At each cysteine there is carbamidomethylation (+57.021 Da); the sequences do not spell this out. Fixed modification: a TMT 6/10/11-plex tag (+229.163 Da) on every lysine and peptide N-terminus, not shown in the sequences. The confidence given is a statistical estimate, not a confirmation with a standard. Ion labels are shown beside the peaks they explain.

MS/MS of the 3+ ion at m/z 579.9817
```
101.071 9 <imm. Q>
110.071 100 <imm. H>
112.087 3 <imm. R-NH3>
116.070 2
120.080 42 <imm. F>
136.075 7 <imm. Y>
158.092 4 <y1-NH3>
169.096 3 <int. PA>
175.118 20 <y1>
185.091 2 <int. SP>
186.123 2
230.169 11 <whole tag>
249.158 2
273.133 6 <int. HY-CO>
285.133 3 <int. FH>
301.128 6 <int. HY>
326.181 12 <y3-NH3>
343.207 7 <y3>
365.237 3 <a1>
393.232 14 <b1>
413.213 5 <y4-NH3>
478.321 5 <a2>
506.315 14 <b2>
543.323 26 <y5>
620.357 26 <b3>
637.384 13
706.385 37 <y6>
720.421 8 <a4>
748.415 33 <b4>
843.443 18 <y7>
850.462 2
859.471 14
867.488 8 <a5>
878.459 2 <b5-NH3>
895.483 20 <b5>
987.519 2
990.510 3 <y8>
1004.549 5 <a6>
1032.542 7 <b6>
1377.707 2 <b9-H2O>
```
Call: YLNQFHYISPAR
Probability: 0.99
Theoretical neutral mass: 1736.9201 Da; Intensity explained: 93%; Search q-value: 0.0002; Stretches of unproven order: I8-S9, P10-A11

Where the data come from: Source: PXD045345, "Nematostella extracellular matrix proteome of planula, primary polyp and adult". This sample is of Nematostella vectensis origin. Sample details: material: decellularized mesoglea (extracellular matrix). The protease here was trypsin. Acquisition was done on Q Exactive.